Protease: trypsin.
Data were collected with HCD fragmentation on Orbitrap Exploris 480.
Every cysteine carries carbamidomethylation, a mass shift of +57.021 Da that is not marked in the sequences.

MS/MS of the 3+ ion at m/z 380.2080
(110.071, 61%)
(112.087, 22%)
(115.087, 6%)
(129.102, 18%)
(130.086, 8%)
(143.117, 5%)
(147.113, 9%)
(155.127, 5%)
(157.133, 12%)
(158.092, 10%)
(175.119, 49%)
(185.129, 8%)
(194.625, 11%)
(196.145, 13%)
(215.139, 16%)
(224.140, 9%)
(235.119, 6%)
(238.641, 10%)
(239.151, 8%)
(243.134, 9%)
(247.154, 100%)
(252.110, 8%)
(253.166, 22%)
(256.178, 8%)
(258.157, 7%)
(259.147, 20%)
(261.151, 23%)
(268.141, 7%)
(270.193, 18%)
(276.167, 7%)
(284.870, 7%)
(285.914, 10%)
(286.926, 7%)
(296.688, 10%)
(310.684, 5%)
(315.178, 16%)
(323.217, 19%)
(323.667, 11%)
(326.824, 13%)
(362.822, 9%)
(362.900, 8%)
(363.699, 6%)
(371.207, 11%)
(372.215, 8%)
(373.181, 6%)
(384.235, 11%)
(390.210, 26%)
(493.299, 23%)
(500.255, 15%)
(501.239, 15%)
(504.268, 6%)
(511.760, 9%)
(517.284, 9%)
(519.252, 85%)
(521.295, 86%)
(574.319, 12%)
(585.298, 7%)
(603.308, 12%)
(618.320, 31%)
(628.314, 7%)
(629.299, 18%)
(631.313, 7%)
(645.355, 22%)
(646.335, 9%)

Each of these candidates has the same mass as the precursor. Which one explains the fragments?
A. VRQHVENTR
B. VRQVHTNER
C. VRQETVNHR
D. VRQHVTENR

It is A, VRQHVENTR. Matched b and y fragment ions: 10 for A, 5 for B, 3 for C and 8 for D.

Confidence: 99%
Annotation:
  110.071 immonium H
  112.087 immonium R-NH3
  158.092 y1-NH3
  175.119 y1
  239.151 b2-NH3
  256.178 b2
  258.157 y2-H2O
  261.151 b4++
  276.167 y2
  310.684 b5++
  373.181 y3-NH3
  384.235 b3
  390.210 y3
  493.299 a4
  501.239 y4-H2O
  504.268 b4-NH3
  511.760 y8-NH3++
  519.252 y4
  521.295 b4
  618.320 y5